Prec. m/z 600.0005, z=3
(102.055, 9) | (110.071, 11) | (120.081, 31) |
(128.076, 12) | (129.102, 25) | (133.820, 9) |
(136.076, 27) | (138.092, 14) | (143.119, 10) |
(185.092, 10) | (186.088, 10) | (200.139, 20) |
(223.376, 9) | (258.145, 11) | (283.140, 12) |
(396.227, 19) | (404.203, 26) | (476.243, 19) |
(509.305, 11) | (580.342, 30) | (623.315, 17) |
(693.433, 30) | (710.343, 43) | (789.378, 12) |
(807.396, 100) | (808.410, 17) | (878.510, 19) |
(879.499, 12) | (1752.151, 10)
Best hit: APGQILLANLPSFSNQK
Confidence in the match: 99%
Lower-ranked matches: none in contention
Share of listed intensity explained: 75%
Bonds covered: 8 of 16
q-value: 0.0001
Protein's organism: Bacillus subtilis
Order taken from the database: A1-L6, A8-N9, S14-N15, Q16-K17
Annotation:
(102.055, 9) = none | (110.071, 11) = none | (120.081, 31) = immonium F |
(128.076, 12) = none | (129.102, 25) = y1-H2O | (133.820, 9) = none |
(136.076, 27) = none | (138.092, 14) = y2++ | (143.119, 10) = none |
(185.092, 10) = int PS | (186.088, 10) = int GQ | (200.139, 20) = none |
(223.376, 9) = none | (258.145, 11) = y2-NH3 | (283.140, 12) = int PGQ |
(396.227, 19) = int PGQI | (404.203, 26) = y7++ | (476.243, 19) = y4 |
(509.305, 11) = int PGQIL | (580.342, 30) = b6 | (623.315, 17) = y5 |
(693.433, 30) = b7 | (710.343, 43) = y6 | (789.378, 12) = y7-H2O |
(807.396, 100) = y7 | (808.410, 17) = none | (878.510, 19) = b9 |
(879.499, 12) = none | (1752.151, 10) = none

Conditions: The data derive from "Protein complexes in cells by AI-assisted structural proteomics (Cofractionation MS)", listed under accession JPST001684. Biological source: Bacillus subtilis subsp. subtilis str. 168. The sample: strain: 168. The proteins had been digested by trypsin. Tandem mass spectra were obtained on Q Exactive.